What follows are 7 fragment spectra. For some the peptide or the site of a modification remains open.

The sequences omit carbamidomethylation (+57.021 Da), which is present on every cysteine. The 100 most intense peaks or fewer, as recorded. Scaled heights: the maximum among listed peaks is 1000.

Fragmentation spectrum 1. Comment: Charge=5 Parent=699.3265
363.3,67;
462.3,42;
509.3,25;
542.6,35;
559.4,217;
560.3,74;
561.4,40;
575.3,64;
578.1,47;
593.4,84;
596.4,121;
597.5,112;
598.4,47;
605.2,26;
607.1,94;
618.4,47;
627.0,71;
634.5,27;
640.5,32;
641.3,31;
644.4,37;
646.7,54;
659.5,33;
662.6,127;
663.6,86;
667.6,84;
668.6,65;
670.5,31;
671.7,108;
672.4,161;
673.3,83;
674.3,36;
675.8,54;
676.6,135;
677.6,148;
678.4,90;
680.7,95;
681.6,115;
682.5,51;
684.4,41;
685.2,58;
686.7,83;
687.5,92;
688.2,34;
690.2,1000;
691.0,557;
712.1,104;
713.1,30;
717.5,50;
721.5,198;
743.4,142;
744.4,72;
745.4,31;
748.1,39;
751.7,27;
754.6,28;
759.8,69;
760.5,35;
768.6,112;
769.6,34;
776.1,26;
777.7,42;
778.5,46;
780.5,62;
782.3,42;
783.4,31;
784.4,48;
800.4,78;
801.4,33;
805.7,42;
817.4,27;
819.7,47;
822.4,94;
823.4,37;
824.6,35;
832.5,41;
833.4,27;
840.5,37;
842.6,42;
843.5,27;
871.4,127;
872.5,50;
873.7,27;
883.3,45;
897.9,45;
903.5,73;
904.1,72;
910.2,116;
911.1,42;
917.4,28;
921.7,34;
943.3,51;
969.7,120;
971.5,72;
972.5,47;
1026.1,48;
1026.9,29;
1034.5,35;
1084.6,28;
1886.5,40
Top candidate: KNNYYTPPSKEN[Deamidated]GGEEEIVEESDHVDGSLVR
Match probability: 50%
Alternatives: KNN[Deamidated]YYTPPSKENGGEEEIVEESDHVDGSLVR [20%]; KN[Deamidated]NYYTPPSKENGGEEEIVEESDHVDGSLVR [20%]
Fragment annotation for the first candidate: y12(2+) at 671.7 | y13(2+) at 721.5 | b6 at 784.4 | y15(2+) at 842.6 | b23(3+) or y24(3+) at 871.4 | b17(2+) at 969.7 | y17(2+) at 971.5 | y10 at 1084.6

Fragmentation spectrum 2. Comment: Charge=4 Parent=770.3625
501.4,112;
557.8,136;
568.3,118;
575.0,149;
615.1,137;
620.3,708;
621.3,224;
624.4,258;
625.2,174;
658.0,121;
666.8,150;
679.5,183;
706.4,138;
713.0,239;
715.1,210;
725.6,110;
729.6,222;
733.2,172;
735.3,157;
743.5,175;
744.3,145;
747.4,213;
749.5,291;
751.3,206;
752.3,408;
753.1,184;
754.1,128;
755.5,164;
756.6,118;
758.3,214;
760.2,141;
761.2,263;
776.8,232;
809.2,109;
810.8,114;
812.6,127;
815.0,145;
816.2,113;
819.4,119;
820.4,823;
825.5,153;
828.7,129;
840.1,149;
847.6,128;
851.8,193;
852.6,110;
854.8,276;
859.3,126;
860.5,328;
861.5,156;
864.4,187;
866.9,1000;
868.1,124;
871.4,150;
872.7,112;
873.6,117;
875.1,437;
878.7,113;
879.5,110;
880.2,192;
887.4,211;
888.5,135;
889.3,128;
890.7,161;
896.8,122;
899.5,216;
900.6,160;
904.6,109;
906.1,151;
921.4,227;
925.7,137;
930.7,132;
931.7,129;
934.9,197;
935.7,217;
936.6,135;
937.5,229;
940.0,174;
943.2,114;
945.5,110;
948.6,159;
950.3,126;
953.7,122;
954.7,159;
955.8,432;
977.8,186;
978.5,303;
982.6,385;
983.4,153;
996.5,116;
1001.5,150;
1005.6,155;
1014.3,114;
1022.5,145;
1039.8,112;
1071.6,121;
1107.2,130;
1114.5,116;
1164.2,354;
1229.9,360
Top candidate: GVFHGIENFINEASYMSM[Oxidation]IGLMPGFGDK selected as M+1
Match probability: 60%
Alternatives: GVFHGIENFINEASYM[Oxidation]SMIGLMPGFGDK selected as M+1 [35%]
Fragment annotation for the first candidate: y6 at 620.3 | y6+i at 621.3 | y7 at 751.3 | b14(2+) at 758.3 | y15(2+) at 825.5 | b15(2+) at 840.1 | y8 at 864.4 | y9 at 921.4 | y17(2+) or y25(3+) at 925.7 | y18(2+) at 982.6 | b9 at 1001.5 | b18(2+) at 1022.5 | b10 at 1114.5 | b21(2+) at 1164.2 | b22(2+) at 1229.9

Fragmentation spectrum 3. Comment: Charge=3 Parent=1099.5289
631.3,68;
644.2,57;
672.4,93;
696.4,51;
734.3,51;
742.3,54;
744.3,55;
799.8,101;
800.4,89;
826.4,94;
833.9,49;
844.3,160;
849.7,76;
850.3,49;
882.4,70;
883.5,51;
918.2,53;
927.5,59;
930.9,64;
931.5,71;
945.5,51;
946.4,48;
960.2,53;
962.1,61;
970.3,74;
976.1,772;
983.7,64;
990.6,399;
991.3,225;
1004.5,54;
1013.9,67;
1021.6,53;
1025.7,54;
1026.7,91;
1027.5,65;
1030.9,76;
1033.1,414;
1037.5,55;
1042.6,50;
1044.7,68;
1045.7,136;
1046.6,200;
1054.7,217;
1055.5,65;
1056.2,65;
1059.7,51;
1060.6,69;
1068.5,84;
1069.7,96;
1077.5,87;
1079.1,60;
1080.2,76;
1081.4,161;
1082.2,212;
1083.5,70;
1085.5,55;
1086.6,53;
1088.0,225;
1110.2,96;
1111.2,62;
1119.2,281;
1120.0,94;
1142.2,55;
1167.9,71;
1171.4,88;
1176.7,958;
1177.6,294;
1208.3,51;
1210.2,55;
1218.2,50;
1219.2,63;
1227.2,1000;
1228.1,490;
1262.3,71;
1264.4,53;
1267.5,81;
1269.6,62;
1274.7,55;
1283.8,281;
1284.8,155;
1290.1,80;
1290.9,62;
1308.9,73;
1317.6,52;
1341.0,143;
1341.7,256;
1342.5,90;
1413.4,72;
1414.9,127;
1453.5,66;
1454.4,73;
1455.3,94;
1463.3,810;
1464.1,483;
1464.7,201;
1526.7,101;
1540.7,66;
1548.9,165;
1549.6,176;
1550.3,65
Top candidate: TVGNPFDLTN[Deamidated]EQGPQVDQEQTDKIMSYIK
Match probability: 90%
Alternatives: TVGNPFDLTNEQ[Deamidated]GPQVDQEQTDKIMSYIK [5%]
Fragment annotation for the first candidate: b15(2+) at 800.4 | b8-18 at 826.4 | b8 at 844.3 | y7 at 882.4 | y7+i at 883.5 | b9-18 at 927.5 | b9 at 945.5 | y16(2+) at 962.1 | y25(3+) at 976.1 | y17(2+) at 990.6 | y27(3+) at 1033.1 | y18-18(2+) at 1045.7 | y18(2+) at 1054.7 | b10 at 1060.6 | y19-18(2+) at 1110.2 | y19(2+) at 1119.2 | y20(2+) at 1176.7 | y21(2+) at 1227.2 | y22(2+) at 1283.8 | b12 at 1317.6 | y23(2+) at 1341.0 | y24(2+) at 1414.9 | y25(2+) at 1463.3 | y27(2+) at 1548.9

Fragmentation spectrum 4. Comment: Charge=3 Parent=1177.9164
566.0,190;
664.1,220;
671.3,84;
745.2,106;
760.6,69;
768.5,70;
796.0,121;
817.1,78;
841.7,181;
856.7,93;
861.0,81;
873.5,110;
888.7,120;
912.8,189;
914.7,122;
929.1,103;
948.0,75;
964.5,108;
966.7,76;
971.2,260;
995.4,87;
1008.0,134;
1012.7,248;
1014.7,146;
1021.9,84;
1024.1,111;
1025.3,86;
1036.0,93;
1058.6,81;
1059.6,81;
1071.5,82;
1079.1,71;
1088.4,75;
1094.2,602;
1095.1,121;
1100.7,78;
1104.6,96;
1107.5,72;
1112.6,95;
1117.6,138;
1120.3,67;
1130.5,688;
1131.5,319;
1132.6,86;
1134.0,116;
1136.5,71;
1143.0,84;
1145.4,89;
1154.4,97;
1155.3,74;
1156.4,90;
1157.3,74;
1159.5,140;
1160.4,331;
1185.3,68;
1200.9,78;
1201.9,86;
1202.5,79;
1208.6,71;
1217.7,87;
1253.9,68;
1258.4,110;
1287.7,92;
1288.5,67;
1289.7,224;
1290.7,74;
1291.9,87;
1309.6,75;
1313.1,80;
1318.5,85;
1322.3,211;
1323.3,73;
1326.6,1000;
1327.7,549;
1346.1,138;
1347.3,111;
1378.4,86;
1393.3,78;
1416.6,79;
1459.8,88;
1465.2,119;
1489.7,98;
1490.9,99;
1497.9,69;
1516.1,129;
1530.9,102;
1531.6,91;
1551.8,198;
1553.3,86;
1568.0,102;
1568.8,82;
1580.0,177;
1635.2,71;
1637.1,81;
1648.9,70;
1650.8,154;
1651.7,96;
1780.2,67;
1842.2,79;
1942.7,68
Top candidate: M[Oxidation]LIPTVGIVDSNCN[Deamidated]PTLVTYPVPGNDDSLDAVK
Match probability: 60%
Alternatives: M[Oxidation]LIPTVGIVDSN[Deamidated]CNPTLVTYPVPGNDDSLDAVK [10%]; M[Oxidation]LIPTVGIVDSNCNPTLVTYPVPGNDDSLDAVK selected as M+1 [5%]
Fragment annotation for the first candidate: y11(2+) at 566.0 | y13(2+) at 664.1 | b6 at 671.3 | y15(2+) at 796.0 | b19(2+) at 1021.9 | y20(2+) at 1058.6 | y11-18 at 1112.6 | y11 at 1130.5 | y11+i at 1131.5 | b22(2+) at 1201.9 | y13-17 at 1309.6 | y13 at 1326.6 | y13+i at 1327.7 | y25(2+) at 1346.1 | b26(2+) at 1393.3 | b13 at 1416.6 | y14 at 1489.7 | b14 at 1531.6 | y30(2+) at 1580.0

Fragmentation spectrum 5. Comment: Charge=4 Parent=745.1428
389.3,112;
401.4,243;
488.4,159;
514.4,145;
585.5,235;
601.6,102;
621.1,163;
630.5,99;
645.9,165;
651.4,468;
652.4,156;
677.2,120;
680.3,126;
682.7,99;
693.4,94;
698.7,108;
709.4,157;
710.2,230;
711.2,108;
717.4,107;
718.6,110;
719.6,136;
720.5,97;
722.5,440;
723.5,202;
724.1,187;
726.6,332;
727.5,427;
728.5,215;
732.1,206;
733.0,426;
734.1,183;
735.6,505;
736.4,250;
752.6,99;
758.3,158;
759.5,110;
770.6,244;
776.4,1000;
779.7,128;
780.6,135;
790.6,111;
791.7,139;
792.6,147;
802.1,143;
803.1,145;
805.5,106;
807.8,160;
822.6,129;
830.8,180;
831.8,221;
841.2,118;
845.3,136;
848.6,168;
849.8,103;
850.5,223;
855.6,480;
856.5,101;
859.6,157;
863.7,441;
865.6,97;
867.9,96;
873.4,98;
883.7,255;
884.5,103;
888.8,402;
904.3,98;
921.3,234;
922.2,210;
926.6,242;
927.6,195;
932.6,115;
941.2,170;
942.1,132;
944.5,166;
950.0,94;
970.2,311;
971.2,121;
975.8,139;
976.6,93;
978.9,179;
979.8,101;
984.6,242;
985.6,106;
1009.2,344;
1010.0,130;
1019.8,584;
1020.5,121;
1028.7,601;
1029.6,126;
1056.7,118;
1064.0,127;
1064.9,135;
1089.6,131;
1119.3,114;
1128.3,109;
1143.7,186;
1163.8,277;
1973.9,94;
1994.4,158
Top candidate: EAIVASSALTHALVDHLNGGVAQAYVNQK selected as M+1
Match probability: 85%
Alternatives: EAIVASSALTHALVDHLN[Deamidated]GGVAQAYVNQK [15%]
Fragment annotation for the first candidate: y3 at 389.3 | y4 at 488.4 | y5 at 651.4 | y5+i at 652.4 | b14(2+) at 682.7 | y6 at 722.5 | y6+i at 723.5 | b24(3+) at 776.4 | y23(3+) at 803.1 | y15(2+) at 807.8 | y7 at 850.5 | y25(3+) at 855.6 | b26(3+) at 863.7 | y26(3+) at 888.8 | y8 at 921.3 | b20-18(2+) at 970.2 | b21-18(2+) at 1019.8 | b21(2+) at 1028.7 | b22(2+) at 1064.0 | b23-18(2+) at 1119.3 | b23(2+) at 1128.3 | b24(2+) at 1163.8

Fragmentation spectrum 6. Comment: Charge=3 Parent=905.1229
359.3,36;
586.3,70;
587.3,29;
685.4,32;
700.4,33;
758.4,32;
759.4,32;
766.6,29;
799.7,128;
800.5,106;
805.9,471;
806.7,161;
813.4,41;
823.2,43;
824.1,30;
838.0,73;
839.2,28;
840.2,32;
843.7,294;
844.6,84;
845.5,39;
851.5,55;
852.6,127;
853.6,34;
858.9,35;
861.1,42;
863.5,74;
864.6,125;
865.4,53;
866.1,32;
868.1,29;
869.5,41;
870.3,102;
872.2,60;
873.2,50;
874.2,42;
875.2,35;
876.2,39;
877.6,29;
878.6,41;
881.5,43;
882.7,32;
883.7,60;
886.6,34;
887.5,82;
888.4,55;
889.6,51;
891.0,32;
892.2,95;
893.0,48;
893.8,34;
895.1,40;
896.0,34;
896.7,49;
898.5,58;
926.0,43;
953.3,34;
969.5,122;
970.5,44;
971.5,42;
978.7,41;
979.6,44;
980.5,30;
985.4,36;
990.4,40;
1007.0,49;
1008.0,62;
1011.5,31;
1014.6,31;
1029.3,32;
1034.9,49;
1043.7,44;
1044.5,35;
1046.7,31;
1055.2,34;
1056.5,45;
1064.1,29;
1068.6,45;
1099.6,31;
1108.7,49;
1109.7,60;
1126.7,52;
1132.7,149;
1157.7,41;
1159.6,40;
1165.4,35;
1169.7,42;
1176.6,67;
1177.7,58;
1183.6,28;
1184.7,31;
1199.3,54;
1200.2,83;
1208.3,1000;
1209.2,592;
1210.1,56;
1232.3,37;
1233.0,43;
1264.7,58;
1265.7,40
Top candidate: SPIPTMETKPWNM[Oxidation]DVAVNVNLPSR selected as M+1
Match probability: 98%
Alternatives: none found
Fragment annotation: y3 at 359.3 | y5 at 586.3 | y5+i at 587.3 | y6 at 685.4 | y7 or y21-18(3+) at 799.7 | y21(3+) at 805.9 | y22(3+) at 843.7 | y15(2+) at 864.6 | y8 at 898.5 | y9 at 969.5 | y9+i at 970.5 | b9 at 985.4 | y10 at 1068.6 | y11 at 1183.6 | y21(2+) at 1208.3

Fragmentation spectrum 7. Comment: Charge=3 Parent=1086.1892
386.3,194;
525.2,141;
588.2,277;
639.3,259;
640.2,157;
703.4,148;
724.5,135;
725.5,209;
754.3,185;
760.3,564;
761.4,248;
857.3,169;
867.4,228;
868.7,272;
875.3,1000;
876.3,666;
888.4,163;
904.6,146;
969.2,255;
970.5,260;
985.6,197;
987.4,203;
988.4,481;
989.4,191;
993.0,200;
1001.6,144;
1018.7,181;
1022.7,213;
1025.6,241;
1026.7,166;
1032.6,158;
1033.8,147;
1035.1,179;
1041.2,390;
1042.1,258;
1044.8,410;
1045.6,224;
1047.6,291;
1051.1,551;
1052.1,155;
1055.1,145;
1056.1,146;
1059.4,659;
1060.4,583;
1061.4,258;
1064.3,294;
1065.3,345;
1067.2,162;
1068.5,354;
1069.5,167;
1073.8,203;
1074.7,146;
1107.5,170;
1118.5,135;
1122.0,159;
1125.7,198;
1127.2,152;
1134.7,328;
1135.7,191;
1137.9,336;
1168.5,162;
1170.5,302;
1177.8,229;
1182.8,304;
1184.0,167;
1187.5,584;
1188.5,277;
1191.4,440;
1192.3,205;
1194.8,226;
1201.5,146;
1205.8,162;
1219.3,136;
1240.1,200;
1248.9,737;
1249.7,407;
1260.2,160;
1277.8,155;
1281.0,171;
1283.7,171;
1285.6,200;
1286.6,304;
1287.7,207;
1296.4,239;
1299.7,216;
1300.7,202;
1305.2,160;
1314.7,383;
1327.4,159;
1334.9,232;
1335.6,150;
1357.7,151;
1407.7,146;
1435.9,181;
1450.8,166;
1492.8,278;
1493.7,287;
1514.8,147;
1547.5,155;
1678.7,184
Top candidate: TNDINKPEGIPANTILDYVQAIDGDSDNPR selected as M+1
Match probability: 25%
Alternatives: TN[Deamidated]DINKPEGIPANTILDYVQAIDGDSDNPR [20%]; TNDIN[Deamidated]KPEGIPANTILDYVQAIDGDSDNPR [20%]; TNDINKPEGIPAN[Deamidated]TILDYVQAIDGDSDNPR [10%]
Fragment annotation for the first candidate: y3 at 386.3 | y5 at 588.2 | y6 at 703.4 | y13(2+) at 725.5 | y7 at 760.3 | y7+i at 761.4 | y8-18 at 857.3 | y8 at 875.3 | y8+i at 876.3 | b18(2+) at 985.6 | y9 at 988.4 | y9+i at 989.4 | b19(2+) at 1035.1 | y10 at 1059.4 | b21-18(2+) at 1125.7 | b21(2+) at 1134.7 | y11-17 at 1170.5 | y11 at 1187.5 | y11+i at 1188.5 | b22(2+) at 1191.4 | b23(2+) at 1248.9 | y24(2+) at 1285.6 | y12 at 1286.6 | y12+i at 1287.7 | b25(2+) at 1334.9 | b27(2+) at 1435.9 | b28(2+) at 1492.8

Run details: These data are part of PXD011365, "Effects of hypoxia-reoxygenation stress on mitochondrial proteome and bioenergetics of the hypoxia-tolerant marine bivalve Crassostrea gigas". Sample from Magallana gigas. Cleavage enzyme: trypsin. Fragment m/z values are accurate only to about 0.5.